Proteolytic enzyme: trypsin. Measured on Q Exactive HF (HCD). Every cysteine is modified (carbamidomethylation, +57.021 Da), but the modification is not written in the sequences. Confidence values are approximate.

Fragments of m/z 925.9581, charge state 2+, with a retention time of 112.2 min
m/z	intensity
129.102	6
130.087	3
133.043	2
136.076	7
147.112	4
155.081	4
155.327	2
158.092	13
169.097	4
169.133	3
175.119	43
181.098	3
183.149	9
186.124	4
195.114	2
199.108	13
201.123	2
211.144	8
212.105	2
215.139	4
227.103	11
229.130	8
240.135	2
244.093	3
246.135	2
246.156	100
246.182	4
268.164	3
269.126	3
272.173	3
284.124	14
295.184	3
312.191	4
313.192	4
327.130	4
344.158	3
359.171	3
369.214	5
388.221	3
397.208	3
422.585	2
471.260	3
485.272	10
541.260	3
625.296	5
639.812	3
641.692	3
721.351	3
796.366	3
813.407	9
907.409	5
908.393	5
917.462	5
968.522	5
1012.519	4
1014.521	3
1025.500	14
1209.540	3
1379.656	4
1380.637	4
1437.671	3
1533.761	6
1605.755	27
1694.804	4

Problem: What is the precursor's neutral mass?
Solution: 1849.902 Da [(m/z − 1.00728) × 2].

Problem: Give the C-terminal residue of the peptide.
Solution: R = arginine.

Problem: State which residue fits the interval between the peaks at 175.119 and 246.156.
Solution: The two peaks differ by 71.037; this matches alanine (A), residue mass 71.037.

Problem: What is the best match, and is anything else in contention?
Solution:
1. PEGLGSERPFGVTYDAR - 99%

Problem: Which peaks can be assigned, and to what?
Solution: 136.08 (imm. Y), 158.09 (y1-NH3), 175.12 (y1), 199.11 (a2), 201.12 (internal VT), 227.10 (b2), 229.13 (y2-NH3), 246.16 (y2), 284.12 (b3), 344.16 (y3-NH3), 369.21 (a4), 397.21 (b4), 541.26 (b6), 625.30 (y5), 1025.50 (y9), 1437.67 (y13-NH3), 1605.76 (b15)

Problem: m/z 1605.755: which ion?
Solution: m/z 1605.755 is b15: the first 15 residues (PEGLGSERPFGVTYD), charge 1+.

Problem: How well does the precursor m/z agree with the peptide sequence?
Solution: Calculation gives m/z 925.9552, hence an error of +3.1 ppm.

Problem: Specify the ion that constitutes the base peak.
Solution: That's y2 at m/z 246.156, in other words the last 2 residues (AR), charge 1+.